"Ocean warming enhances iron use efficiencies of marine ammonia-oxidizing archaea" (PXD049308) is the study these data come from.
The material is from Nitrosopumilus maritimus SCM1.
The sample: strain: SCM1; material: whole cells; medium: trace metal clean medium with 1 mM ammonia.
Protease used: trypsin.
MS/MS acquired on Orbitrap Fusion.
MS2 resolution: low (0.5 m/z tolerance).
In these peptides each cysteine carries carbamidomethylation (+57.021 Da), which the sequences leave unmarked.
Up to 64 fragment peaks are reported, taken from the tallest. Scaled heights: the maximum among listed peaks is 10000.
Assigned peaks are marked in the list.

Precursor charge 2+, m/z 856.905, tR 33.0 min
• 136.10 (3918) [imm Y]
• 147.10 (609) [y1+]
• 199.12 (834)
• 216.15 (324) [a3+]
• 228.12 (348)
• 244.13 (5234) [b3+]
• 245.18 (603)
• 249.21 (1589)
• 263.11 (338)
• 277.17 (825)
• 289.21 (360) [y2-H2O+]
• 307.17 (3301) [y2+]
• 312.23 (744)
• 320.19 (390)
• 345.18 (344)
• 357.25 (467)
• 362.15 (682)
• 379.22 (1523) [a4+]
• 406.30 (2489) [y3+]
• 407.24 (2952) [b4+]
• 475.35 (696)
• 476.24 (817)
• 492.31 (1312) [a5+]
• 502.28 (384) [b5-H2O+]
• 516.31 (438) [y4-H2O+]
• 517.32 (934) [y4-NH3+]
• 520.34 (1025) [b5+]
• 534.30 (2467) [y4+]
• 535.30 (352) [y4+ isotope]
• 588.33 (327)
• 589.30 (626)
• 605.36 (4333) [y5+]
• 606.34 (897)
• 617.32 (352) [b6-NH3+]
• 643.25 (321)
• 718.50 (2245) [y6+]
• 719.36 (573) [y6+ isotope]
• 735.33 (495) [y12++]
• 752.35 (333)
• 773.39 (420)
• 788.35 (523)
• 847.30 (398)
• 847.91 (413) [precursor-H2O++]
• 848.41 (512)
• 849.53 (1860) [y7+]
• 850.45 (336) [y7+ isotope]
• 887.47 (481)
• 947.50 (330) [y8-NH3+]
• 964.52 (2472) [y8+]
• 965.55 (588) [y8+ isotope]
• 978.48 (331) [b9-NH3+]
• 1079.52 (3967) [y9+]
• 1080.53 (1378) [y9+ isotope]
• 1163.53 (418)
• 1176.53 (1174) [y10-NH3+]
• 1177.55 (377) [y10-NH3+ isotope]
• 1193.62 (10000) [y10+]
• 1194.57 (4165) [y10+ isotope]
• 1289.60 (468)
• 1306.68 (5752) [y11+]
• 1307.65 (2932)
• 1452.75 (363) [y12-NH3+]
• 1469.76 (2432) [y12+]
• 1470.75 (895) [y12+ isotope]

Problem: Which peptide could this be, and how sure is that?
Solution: SGVYLNDDMLAQVCK
ID confidence: confident

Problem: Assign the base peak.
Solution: The peak at m/z 1193.62 is the ion y10+, which here means the last 10 residues (NDDMLAQVCK), charge 1+.

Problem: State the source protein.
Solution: Vinylacetyl-CoA Delta-isomerase (Nmar_0207, A9A1Y2), residues 358 to 372.

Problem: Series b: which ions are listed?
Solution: b3, b4 and b5.